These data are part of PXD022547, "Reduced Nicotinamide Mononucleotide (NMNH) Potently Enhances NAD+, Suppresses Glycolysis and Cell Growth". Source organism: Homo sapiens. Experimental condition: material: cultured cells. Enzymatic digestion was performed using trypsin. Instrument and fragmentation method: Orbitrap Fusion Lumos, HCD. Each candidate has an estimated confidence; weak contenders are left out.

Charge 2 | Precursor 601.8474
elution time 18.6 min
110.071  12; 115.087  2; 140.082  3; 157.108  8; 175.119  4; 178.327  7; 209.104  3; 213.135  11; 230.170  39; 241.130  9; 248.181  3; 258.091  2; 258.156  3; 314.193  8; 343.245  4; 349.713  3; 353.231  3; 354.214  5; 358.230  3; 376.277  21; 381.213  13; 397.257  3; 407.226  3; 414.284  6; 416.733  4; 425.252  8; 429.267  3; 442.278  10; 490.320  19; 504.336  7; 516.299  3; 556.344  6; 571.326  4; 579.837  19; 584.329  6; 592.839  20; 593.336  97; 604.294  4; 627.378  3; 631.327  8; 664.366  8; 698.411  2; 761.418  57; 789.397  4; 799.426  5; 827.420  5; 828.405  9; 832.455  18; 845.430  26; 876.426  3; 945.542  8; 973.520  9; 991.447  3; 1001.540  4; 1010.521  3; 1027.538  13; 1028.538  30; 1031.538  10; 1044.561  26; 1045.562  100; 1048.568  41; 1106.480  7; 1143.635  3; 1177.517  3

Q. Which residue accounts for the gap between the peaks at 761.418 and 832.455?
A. The match is alanine (A): gap 71.037, residue mass 71.037.

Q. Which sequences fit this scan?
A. RTIAPC(cam)QK(tmt), very high, 99%

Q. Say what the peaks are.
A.
- 376.277: y(1) +K(tmt)
- 504.336: y(2) +Q
- 664.366: y(3) +C(cam)
- 761.418: y(4) +P
- 381.213: y(4)^2
- 832.455: y(5) +A
- 416.733: y(5)^2
- 945.542: y(6) +I
- 258.156: b(2) +RT
- 442.278: b(4) +IA
- 827.420: b(7) +PC(cam)Q
- 241.130: b(2)-NH3
- 353.231: b(3)-H2O
- 354.214: b(3)-NH3
- 425.252: b(4)-NH3
- 343.245: a(3)
- 414.284: a(4)
- 799.426: a(7)
- 592.839: precursor-H2O^2
- 593.336: precursor-NH3^2
- 230.170: whole tag

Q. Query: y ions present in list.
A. y1, y2, y3, y4, y5 and y6.

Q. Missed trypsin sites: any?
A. Total missed: 1 (after R1).

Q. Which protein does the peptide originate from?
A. Stress-70 protein, mitochondrial (HSPA9, P38646), residues 361 to 368.

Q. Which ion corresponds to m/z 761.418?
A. The signal at m/z 761.418 corresponds to y(4), namely the last 4 residues (PCQK), charge 1+.